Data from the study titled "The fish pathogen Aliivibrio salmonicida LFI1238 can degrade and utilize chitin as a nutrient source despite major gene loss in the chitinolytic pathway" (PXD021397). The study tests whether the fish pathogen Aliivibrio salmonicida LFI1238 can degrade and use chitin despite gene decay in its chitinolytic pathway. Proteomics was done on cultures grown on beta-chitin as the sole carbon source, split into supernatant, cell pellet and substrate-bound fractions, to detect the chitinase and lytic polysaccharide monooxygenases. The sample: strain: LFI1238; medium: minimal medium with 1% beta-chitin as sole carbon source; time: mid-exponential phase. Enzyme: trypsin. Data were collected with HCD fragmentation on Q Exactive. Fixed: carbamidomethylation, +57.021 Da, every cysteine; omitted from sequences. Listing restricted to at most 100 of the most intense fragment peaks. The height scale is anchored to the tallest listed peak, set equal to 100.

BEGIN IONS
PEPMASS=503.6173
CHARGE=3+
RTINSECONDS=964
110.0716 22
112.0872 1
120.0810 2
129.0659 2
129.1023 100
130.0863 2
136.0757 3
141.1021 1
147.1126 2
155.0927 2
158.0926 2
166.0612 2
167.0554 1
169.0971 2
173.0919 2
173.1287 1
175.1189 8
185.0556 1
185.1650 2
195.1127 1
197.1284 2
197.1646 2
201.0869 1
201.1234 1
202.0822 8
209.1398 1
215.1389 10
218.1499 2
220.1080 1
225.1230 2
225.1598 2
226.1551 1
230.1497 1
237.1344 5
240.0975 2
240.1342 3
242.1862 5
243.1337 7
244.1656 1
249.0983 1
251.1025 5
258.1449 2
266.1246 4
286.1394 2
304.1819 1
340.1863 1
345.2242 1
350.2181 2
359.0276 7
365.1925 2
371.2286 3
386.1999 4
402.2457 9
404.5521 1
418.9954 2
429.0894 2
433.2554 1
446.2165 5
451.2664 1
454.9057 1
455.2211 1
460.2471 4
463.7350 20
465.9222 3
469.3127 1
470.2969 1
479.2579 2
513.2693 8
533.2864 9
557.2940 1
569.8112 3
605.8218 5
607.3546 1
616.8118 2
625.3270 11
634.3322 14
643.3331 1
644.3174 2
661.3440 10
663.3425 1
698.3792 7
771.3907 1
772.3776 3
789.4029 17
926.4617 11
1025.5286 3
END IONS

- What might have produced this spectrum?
  LKEIVHQQMGGLR
Assignment confidence: 99%
Alternative assignments: none close

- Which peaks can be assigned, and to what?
  110.0716 [imm(H)], 463.7350 [y8^2], 789.4029 [y7], 634.3322 [y11^2], 625.3270 [y11-18^2], 926.4617 [y8], 661.3440 [y6], 215.1389 [int EI-28], 533.2864 [y5], 402.2457 [y4], 175.1189 [y1], 513.2693 [y9^2], 243.1337 [int EI], 698.3792 [y12^2], 242.1862 [b2], 237.1344 [int VH], 266.1246 [int HQ], 1025.5286 [y9], 240.1342 [int KE-18], 465.9222 [y12^3], 569.8112 [y10^2], 371.2286 [b3], 772.3776 [y7-17], 644.3174 [y6-17], 225.1598 [b2-17], 350.2181 [int IVH], 479.2579 [int EIVH], 158.0926 [y1-17], 365.1925 [int VHQ], 225.1230 [int EI-18], 258.1449 [int KE], 345.2242 [y3], 470.2969 [int KEIV], 209.1398 [int VH-28], 230.1497 [int KE-28], 455.2211 [y8-17^2], 112.0872 [imm(R-17)]